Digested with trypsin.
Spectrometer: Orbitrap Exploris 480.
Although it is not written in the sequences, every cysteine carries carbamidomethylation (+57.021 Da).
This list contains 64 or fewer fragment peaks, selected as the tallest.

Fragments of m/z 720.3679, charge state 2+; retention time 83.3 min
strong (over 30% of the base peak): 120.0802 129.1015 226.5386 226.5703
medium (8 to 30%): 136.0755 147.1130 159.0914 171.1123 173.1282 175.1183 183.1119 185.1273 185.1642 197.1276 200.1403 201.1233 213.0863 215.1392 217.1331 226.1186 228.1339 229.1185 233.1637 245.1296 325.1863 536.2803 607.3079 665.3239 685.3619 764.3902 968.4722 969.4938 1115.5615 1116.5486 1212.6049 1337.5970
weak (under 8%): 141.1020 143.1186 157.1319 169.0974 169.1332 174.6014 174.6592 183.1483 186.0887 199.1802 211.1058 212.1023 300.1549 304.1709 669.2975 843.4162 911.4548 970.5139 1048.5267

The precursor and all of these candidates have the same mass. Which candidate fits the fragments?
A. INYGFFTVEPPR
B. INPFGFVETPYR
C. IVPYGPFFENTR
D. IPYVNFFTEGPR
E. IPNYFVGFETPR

Candidate B: INPFGFVETPYR.

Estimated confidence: confident, 99%
Annotation: imm F = 120.08 | y1 = 175.12 | imm Y = 136.08 | y8 = 968.47 | b2 = 228.13 | y10 = 1212.60 | y6 = 764.39 | y5 = 665.32 | a2 = 200.14 | y4 = 536.28 | b3 = 325.19 | y7 = 911.45 | b2-NH3 = 211.11